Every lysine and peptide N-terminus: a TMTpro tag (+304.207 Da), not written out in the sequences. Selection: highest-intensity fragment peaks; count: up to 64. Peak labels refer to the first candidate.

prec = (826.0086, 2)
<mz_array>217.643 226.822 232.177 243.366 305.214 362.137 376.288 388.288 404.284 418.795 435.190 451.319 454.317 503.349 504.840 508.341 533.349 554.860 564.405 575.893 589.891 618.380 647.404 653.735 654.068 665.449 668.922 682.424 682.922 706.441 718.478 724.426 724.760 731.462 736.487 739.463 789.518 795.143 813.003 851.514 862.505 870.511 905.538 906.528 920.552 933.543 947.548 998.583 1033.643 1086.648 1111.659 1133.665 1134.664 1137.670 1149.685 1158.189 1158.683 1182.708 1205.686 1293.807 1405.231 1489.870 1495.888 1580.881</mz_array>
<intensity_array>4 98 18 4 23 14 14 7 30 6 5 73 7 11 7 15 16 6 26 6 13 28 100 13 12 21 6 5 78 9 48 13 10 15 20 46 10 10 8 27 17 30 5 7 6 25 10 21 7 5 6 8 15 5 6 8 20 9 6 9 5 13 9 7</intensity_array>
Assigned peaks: [(451.32, "y1 +K"), (508.34, "y2 +G"), (718.48, "y4 +PL"), (789.52, "y5 +A"), (920.55, "y6 +M"), (1033.64, "y7 +L"), (404.28, "b1 +V"), (503.35, "b2 +V"), (618.38, "b3 +D"), (731.46, "b4 +L"), (862.51, "b5 +M"), (933.54, "b6 +A"), (376.29, "a1"), (305.21, "intact tag")]
Plausible peptides:
#1 VVDLMAPLGK (confidence 0.99)
Mods: only the fixed ones | Calculated monoisotopic mass: 1650.0035 Da | Cleavages seen: 8 of 9 | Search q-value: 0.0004 | Taxon: Bdellovibrio bacteriovorus | Neutral mass: 1650.003 Da | Order not fixed by the main ion series: P7-L8
Further peaks fit a co-eluting peptide: VKATGLDALFDATIK, 3+, precursor 825.84. Ions: y2 564.41, y3 665.45, y4 736.49, y5 851.51, y6 998.58, y8 1182.71, b7 1293.81

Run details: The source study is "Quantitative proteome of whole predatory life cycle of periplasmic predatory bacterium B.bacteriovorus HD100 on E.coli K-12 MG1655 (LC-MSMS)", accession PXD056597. The sample analysed here came from Bdellovibrio bacteriovorus HD100. Recorded for this sample: strain: HD100 and K-12 MG1655; material: cell pellet; genotype: wild type; medium: Ca/HEPES buffer. Protease used: trypsin. Data acquired on Orbitrap Fusion Lumos.